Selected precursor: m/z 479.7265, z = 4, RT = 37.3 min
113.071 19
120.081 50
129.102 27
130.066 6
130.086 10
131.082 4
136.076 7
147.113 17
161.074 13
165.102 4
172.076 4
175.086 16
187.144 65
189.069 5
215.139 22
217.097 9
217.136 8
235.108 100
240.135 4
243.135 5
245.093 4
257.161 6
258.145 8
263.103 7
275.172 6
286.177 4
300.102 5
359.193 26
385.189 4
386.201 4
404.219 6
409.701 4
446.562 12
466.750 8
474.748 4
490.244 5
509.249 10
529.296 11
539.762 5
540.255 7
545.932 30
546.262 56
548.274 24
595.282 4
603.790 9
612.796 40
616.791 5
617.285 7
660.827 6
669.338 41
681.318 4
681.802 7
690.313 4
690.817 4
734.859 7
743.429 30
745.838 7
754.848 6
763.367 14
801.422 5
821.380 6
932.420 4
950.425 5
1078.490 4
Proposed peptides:
  DFQGMLEYKREDEQK (prob. 99%)
PTMs: none
Molecular formula: C82H126N22O29S
Theoretical neutral mass: 1914.8782 Da
Share of listed intensity explained: 56%
Bond coverage: 10 of 14
Species: Mus musculus
Precursor neutral mass: 1914.877 Da
Order taken from the database: D1-F2, K9-D12
Marked peaks:
ion	m/z
imm F	120.08
y1-H2O	129.10
y1-NH3	130.09
imm Y	136.08
y1	147.11
internal GM-CO	161.07
internal GM	189.07
internal LE-CO	215.14
a2	235.11
internal LE	243.14
b2-H2O	245.09
y2-H2O	257.16
y2-NH3	258.15
b2	263.10
y2	275.17
y3-H2O	386.20
y3	404.22
y10+++	446.56
y7++	466.75
y11+++	490.24
y12+++	509.25
y8-NH3++	539.76
y8++	548.27
y9-H2O++	603.79
y9++	612.80
y10-NH3++	660.83
y10++	669.34
b11-NH3++	690.82
y11++	734.86
y12-NH3++	754.85
y12++	763.37

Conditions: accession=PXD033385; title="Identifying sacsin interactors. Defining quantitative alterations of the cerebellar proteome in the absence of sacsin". Species listed for the study: Homo sapiens and Mus musculus. Sample conditions: strain: C57BL/6; material: cerebellum; genotype: wild type; extract: whole tissue lysate (8 M urea); method: Orbitrap Exploris 480. Digestion enzyme: trypsin. Fragmented using HCD.